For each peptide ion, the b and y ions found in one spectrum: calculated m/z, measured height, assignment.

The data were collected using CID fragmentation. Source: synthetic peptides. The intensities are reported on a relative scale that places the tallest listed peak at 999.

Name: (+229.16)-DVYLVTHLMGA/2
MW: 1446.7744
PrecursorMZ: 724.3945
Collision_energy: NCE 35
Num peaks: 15
345.197 20 b1
364.692 10 y7²⁺
391.201 10 y4
444.266 20 b2
528.260 70 y5
529.298 609 b7²⁺
585.840 999 b8²⁺
607.329 60 b3
629.308 90 y6
651.360 490 b9²⁺
679.871 310 b10²⁺
819.481 150 b5
920.529 160 b6
1057.588 20 b7
1103.592 10 y10

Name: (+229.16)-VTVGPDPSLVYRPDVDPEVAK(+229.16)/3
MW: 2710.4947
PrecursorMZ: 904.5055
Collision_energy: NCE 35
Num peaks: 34
329.239 30 b1
376.276 50 y1
430.286 50 b2
447.313 30 y2
529.355 60 b3
546.381 40 y3
586.376 50 b4
683.429 20 b5
757.432 50 b12²⁺
772.477 609 y5
798.456 579 b6
805.959 10 b13²⁺
808.946 30 y12²⁺
863.472 190 b14²⁺
887.504 60 y6
895.509 40 b7
957.530 999 y15²⁺
970.520 799 b16²⁺
986.572 70 y7
1015.044 30 y16²⁺
1019.046 20 b17²⁺
1063.570 40 y17²⁺
1083.568 40 b18²⁺
1092.081 90 y18²⁺
1095.625 20 b9
1101.599 10 y8
1133.102 20 b19²⁺
1141.615 20 y19²⁺
1168.620 40 b20²⁺
1192.139 110 y20²⁺
1194.693 20 b10
1198.652 50 y9
1354.753 10 y10
1357.756 10 b11

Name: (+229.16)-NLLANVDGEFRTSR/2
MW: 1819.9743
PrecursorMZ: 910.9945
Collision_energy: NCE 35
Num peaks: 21
344.213 50 b1
363.199 20 y3
457.297 100 b2
570.381 120 b3
626.307 70 y11²⁺
641.418 60 b4
666.368 100 y5
682.849 20 y12²⁺
739.392 110 y13²⁺
755.461 100 b5
780.423 20 b12²⁺
795.411 10 y6
823.939 160 b13²⁺
852.432 809 y7
854.530 150 b6
967.459 20 y8
969.557 999 b7
1026.578 10 b8
1155.621 110 b9
1251.608 20 y11
1646.870 30 b13

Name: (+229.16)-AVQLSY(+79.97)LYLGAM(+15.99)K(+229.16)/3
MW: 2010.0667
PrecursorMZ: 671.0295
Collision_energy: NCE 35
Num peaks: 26
262.159 30 y2²⁺
297.678 40 y3²⁺
301.207 30 b1
326.189 60 y4²⁺
376.276 490 y1
382.731 170 y5²⁺
400.276 30 b2
464.262 70 y6²⁺
520.804 50 y7²⁺
523.311 280 y2
528.334 60 b3
594.348 180 y3
641.418 170 b4
642.319 330 y8²⁺
651.370 999 y4
685.835 30 y9²⁺
728.450 30 b5
764.454 120 y5
806.406 20 y11²⁺
855.941 10 y12²⁺
927.517 40 y6
971.480 90 b6
1084.564 270 b7
1247.627 130 b8
1360.712 50 b9
1417.733 10 b10